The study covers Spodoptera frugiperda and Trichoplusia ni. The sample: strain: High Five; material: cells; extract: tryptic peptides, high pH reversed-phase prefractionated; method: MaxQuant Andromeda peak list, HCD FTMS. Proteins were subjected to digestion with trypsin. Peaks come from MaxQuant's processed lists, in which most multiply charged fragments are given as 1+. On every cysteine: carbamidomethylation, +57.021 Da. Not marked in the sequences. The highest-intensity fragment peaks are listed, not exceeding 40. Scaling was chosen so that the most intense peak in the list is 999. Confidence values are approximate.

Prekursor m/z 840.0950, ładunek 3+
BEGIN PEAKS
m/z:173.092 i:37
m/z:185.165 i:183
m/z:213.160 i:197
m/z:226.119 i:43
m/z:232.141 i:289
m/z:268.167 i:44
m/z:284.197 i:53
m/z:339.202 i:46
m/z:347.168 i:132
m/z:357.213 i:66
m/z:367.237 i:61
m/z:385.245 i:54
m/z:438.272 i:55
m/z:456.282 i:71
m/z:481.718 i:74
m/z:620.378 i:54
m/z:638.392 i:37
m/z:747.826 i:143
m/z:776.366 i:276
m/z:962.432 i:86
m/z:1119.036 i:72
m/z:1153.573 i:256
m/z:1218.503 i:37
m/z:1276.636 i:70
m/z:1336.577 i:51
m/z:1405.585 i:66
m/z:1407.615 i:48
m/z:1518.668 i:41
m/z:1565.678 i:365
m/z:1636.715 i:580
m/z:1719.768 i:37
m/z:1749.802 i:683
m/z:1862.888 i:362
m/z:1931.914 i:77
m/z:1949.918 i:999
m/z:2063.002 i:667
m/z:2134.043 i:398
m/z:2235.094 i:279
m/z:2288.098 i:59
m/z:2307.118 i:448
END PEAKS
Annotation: y2+ (232.141); y3+ (347.168); y7+ (776.366); y9+ (962.432); y9++ (481.718); y13+ (1336.577); y14+ (1407.615); y15++ (747.826); y16+ (1565.678); y17+ (1636.715); y18+ (1749.802); y19+ (1862.888); y20+ (1949.918); y21+ (2063.002); y22+ (2134.043); y23+ (2235.094); y24++ (1153.573); b2+ (213.160); b3+ (284.197); b4+ (385.245); b5+ (456.282); y12-NH3+ (1218.503); y20-H2O+ (1931.914); y24-H2O+ (2288.098); b4-H2O+ (367.237); b5-H2O+ (438.272); b7-H2O+ (638.392); a2+ (185.165); internal AT (173.092); internal LATA (357.213)
Peptide call: VLATALSLLAASATASDADTRGDDGR 0.99
Mods: none; Molecular formula: C103H176N32O41; Intensity explained: 88%; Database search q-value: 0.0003; Neutral mass: 2517.263 Da; Order not shown by the fragments: V1-L2, T14-D17, A18-D19, T20-D23, G25-R26